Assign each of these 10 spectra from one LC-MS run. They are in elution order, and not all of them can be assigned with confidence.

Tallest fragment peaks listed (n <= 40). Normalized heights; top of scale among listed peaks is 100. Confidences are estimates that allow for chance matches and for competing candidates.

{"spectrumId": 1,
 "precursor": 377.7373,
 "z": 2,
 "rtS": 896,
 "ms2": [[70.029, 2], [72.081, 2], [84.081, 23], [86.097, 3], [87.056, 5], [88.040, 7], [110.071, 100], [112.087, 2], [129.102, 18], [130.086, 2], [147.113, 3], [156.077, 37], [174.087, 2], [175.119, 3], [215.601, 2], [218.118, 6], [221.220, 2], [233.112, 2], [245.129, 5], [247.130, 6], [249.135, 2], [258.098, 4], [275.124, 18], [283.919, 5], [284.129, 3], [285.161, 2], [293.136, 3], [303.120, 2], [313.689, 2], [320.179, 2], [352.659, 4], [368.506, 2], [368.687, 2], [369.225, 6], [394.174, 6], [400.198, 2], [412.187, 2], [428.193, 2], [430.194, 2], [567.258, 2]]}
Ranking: none found
Precursor neutral mass: 753.460 Da

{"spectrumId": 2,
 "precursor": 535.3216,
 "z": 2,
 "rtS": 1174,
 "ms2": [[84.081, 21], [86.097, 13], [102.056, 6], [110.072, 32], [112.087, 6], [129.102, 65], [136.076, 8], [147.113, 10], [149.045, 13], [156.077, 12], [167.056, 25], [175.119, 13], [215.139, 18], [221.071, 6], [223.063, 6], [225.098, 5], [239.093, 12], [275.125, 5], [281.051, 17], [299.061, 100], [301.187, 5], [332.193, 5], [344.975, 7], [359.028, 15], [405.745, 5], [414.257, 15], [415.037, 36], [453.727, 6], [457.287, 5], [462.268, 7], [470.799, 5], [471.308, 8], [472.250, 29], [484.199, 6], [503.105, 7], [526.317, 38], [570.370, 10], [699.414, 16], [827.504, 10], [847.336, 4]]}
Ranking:
1) EIKEIRPGK [99%]
Calculated monoisotopic mass: 1068.6291 Da | Precursor neutral mass: 1068.629 Da
Ions assigned:
m/z 84.081: Imm-K-NH3
m/z 86.097: Imm-L/I
m/z 102.056: a1
m/z 112.087: Imm-R-NH3
m/z 129.102: y1-H2O
m/z 147.113: y1
m/z 215.139: a2
m/z 301.187: y3
m/z 405.745: y7-NH3²⁺
m/z 414.257: y7²⁺
m/z 457.287: y4
m/z 462.268: b8²⁺
m/z 470.799: y8²⁺
m/z 526.317: precursor-H2O²⁺
m/z 570.370: y5
m/z 699.414: y6
m/z 827.504: y7

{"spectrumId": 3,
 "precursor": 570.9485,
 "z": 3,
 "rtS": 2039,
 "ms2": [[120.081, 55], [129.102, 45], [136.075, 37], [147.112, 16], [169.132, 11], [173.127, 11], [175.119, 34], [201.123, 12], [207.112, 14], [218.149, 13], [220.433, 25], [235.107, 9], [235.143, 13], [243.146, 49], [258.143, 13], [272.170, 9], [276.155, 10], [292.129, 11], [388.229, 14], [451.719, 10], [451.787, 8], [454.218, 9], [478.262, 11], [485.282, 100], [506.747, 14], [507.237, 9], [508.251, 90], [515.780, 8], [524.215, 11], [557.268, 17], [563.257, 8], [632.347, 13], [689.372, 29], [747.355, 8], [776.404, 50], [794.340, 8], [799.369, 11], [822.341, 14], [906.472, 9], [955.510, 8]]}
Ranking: no confident match
Precursor neutral mass: 1709.824 Da

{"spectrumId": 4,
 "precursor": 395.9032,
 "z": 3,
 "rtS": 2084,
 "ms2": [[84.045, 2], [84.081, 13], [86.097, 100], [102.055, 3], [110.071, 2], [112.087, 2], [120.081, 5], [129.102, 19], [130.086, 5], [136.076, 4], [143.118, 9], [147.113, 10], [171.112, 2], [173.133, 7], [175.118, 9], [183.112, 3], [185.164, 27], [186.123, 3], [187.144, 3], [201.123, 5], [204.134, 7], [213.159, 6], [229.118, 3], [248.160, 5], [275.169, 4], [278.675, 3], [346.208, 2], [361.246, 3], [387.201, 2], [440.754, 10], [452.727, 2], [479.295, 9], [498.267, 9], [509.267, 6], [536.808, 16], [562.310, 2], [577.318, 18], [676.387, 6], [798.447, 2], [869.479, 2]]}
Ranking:
1) IDSIRGVVAAGK [95%]
Calculated monoisotopic mass: 1184.6877 Da | Taxon: Homo sapiens | Precursor neutral mass: 1184.688 Da
Ions assigned:
m/z 84.081: Imm-K-NH3
m/z 86.097: Imm-L/I
m/z 112.087: Imm-R-NH3
m/z 129.102: y1-H2O
m/z 130.086: y1-NH3
m/z 143.118: internal-VA-CO
m/z 147.113: y1
m/z 171.112: internal-VA
m/z 186.123: y2-H2O
m/z 201.123: a2
m/z 204.134: y2
m/z 229.118: b2
m/z 275.169: y3
m/z 346.208: y4
m/z 479.295: y10²⁺
m/z 536.808: y11²⁺

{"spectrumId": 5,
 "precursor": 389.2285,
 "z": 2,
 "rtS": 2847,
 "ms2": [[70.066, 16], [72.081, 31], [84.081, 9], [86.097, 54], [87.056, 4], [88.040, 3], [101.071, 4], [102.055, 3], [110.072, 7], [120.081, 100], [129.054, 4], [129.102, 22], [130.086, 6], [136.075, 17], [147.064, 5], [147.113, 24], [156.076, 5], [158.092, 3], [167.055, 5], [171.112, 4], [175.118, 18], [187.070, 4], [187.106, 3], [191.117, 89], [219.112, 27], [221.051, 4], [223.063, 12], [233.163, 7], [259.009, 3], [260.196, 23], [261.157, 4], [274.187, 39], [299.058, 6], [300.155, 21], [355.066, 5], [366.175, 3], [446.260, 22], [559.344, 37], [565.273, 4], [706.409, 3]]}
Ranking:
1) AFLGELK [85%]
Calculated monoisotopic mass: 776.4432 Da | Taxon: Homo sapiens | Precursor neutral mass: 776.442 Da
Ions assigned:
m/z 84.081: Imm-K-NH3
m/z 86.097: Imm-L/I
m/z 102.055: Imm-E
m/z 120.081: Imm-F
m/z 129.102: y1-H2O
m/z 130.086: y1-NH3
m/z 147.113: y1
m/z 171.112: internal-LG
m/z 187.070: internal-GE
m/z 191.117: a2
m/z 219.112: b2
m/z 233.163: internal-FL-CO
m/z 260.196: y2
m/z 261.157: internal-FL
m/z 300.155: internal-LGE
m/z 446.260: y4
m/z 559.344: y5
m/z 706.409: y6

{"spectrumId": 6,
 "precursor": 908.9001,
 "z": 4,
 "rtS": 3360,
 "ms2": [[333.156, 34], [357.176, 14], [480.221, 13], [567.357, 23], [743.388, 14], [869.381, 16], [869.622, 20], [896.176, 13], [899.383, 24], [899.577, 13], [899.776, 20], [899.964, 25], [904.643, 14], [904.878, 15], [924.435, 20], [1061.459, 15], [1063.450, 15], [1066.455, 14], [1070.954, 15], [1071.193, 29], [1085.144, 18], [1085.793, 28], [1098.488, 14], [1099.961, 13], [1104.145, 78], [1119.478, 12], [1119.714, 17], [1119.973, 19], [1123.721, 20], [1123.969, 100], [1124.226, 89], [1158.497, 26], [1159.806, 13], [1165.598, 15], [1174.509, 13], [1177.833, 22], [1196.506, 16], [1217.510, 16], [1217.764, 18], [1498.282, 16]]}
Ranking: none found
Precursor neutral mass: 3631.571 Da

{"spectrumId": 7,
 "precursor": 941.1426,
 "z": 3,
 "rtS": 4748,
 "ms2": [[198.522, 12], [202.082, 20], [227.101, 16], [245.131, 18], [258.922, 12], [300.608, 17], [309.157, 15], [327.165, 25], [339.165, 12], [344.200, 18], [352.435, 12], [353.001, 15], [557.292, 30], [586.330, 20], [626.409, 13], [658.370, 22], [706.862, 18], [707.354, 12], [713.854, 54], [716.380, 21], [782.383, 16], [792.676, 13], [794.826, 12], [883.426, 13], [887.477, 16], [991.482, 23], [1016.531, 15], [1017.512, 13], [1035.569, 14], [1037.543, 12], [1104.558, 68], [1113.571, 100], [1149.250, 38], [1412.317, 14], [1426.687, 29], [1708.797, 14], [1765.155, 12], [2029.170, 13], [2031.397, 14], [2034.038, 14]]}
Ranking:
1) AGTEIRFSELPTQMFPEGATPAEITK [60%]
Precursor neutral mass: 2820.406 Da
Ions assigned:
m/z 327.165: internal-PTQ
m/z 557.292: y11²⁺
m/z 658.370: y6
m/z 706.862: b13-H2O²⁺
m/z 707.354: b13-NH3²⁺
m/z 887.477: y9
m/z 991.482: b9
m/z 1016.531: y10
m/z 1104.558: b10
m/z 1113.571: y11
m/z 1708.797: b15

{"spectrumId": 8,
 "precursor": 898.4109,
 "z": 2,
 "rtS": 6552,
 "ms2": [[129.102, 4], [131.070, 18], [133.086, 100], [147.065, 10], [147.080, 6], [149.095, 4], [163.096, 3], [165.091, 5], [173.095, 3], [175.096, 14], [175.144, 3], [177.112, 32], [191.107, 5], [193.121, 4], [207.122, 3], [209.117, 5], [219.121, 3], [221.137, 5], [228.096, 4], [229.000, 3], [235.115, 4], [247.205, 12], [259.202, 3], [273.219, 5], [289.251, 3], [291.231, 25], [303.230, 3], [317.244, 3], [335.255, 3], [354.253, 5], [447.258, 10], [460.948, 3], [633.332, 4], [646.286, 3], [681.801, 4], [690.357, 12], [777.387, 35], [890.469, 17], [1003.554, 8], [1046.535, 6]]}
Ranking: no peptide assigned
Precursor neutral mass: 1794.807 Da

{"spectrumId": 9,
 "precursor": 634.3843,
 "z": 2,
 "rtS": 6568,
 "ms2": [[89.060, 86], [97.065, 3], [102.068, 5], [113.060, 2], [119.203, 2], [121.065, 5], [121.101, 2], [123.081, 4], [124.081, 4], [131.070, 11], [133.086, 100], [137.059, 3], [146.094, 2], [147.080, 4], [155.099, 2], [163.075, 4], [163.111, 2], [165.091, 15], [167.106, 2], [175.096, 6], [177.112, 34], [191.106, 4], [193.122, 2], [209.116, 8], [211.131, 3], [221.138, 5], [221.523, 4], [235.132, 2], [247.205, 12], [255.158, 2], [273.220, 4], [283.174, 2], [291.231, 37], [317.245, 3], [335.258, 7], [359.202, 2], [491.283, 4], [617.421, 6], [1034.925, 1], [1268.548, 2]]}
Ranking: none found
Precursor neutral mass: 1266.754 Da

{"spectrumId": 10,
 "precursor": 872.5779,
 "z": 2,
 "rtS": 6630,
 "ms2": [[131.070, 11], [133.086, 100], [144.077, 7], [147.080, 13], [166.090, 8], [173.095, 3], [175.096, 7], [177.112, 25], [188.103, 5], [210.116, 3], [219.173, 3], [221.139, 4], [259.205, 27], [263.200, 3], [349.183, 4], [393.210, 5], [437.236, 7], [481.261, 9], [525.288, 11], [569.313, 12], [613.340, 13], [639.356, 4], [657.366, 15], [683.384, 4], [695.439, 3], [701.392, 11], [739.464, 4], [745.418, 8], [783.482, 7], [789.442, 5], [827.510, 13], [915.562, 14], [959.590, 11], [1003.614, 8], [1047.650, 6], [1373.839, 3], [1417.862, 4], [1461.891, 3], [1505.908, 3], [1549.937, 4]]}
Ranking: unidentified
Precursor neutral mass: 1743.141 Da

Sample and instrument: This one is from Homo sapiens. The study asks which proteins interact with the previously uncharacterised protein CYYR1. HEK293 cells were transfected with GFP-CYYR1 or GFP alone, and lysates were purified on GFP-Trap resin and compared by label-free quantitative proteomics, with five biological replicates per condition. The sample: strain: HEK293; material: cell lysate; extract: GFP-Trap affinity pull-down. The proteins underwent trypsin digestion. Fragmentation by HCD; spectra measured on Q Exactive HF-X.